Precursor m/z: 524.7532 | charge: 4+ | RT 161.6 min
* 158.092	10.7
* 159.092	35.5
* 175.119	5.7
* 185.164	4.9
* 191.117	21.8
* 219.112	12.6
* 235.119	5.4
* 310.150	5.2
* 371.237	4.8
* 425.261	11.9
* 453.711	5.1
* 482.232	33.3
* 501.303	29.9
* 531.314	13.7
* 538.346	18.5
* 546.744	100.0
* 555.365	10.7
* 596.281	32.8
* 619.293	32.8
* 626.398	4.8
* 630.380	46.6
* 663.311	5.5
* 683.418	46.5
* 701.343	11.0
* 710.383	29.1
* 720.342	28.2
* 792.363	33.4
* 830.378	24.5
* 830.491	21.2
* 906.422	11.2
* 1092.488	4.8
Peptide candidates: {"NAPHTAAELVGEWTHGYSR": "99%"}
Elemental formula: C92H134N28O29; Share of listed intensity explained: 57%; Bonds covered: 9 of 18; Source protein: Glycine dehydrogenase (decarboxylating) 1 (gcvP1, Q88P65); Residues: 889-907; Measured neutral mass: 2094.984 Da
Matched peaks: 158.09 (a2), 159.09 (immonium W), 175.12 (y1), 235.12 (int(PH)), 310.15 (y5²⁺), 453.71 (y7²⁺), 482.23 (y4), 546.74 (y9²⁺), 596.28 (y10²⁺), 619.29 (y5), 663.31 (b7), 720.34 (y6), 792.36 (b8), 830.38 (y15-NH3²⁺), 906.42 (y7), 1092.49 (y9)

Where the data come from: Sampled organism(s): Pseudomonas putida KT2440. Recorded for this sample: strain: PaW85 (KT2440 isogenic); material: whole cells; genotype: rluA deletion; medium: M9 glucose + casamino acids; time: mid-log phase. Proteins were digested with trypsin. Analysis was carried out on LTQ Orbitrap XL.